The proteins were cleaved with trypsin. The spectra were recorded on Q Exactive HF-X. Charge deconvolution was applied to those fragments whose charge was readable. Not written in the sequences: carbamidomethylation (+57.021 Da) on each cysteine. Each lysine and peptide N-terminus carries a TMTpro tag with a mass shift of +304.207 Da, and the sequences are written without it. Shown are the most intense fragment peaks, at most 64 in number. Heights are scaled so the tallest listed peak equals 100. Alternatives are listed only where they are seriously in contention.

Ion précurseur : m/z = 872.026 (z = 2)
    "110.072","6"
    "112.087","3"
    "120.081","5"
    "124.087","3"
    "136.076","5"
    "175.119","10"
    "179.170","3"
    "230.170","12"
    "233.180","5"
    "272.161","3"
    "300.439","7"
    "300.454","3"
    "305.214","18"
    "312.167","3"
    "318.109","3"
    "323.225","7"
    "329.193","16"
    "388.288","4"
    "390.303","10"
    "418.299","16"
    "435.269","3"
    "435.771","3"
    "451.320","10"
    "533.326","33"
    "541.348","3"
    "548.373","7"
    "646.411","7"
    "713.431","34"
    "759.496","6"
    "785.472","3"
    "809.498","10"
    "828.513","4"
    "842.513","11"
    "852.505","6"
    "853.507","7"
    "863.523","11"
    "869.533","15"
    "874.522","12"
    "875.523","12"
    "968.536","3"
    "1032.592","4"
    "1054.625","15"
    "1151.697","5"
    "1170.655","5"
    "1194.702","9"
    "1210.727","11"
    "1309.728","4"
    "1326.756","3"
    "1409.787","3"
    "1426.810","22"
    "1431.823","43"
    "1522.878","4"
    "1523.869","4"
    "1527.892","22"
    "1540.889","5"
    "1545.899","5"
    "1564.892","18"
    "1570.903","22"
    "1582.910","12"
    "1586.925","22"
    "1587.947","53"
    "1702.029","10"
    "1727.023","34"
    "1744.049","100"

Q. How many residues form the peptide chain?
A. Length: 13 residues.

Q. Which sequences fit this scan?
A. IDILDSALLRPGR [0.99]

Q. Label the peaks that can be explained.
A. 533.326: b2, 305.214: intact tag, 418.299: b1, 329.193: y3, 869.533: y8, 875.523: b5 iso1, 874.522: b5, 1210.727: y11, 175.119: y1, 390.303: a1, 646.411: b3, 759.496: b4, 852.505: y8-NH3, 1032.592: b7, 312.167: y3-NH3, 435.771: y8^2+ iso1, 112.087: imm R-NH3, 435.269: y8^2+, 272.161: int SAL

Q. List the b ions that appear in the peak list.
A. b1, b2, b3, b4, b5 and b7.

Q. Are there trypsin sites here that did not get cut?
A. No.